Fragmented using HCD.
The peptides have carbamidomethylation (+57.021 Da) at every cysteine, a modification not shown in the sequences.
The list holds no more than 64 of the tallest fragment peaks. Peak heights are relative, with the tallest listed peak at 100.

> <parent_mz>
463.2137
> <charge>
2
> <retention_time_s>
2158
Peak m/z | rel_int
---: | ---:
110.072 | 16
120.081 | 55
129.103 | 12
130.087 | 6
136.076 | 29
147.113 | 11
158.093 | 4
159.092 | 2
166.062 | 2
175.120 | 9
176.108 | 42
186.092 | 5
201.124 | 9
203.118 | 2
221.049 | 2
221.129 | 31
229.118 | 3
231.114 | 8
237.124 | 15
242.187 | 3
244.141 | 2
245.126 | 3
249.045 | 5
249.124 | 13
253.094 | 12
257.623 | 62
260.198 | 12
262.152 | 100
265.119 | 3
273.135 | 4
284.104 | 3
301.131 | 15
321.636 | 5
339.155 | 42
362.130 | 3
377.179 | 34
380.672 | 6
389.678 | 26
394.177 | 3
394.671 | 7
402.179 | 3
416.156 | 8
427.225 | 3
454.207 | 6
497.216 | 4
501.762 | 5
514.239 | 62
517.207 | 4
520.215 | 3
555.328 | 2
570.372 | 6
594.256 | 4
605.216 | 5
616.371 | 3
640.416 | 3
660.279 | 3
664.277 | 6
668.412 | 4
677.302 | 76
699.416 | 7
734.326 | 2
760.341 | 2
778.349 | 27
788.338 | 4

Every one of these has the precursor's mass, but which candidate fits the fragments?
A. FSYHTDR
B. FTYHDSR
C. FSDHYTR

Answer B: FTYHDSR. b and y ions matched in the spectrum: 3 for A, 11 for B and 3 for C.

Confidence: secure
Marked peaks:
110.072 → imm H
120.081 → imm F
136.076 → imm Y
158.093 → y1-NH3
175.120 → y1
221.129 → a2
231.114 → b2-H2O
237.124 → int TY-CO
244.141 → y2-H2O
245.126 → y2-NH3
249.124 → b2
253.094 → int HD
257.623 → y4++
262.152 → y2
265.119 → int TY
273.135 → int YH-CO
301.131 → int YH
339.155 → y5++
377.179 → y3
380.672 → y6-H2O++
389.678 → y6++
394.177 → b3-H2O
402.179 → int TYH
416.156 → int YHD
454.207 → prec-H2O++
497.216 → y4-NH3
514.239 → y4
517.207 → int TYHD
660.279 → y5-NH3
664.277 → b5
677.302 → y5
760.341 → y6-H2O
778.349 → y6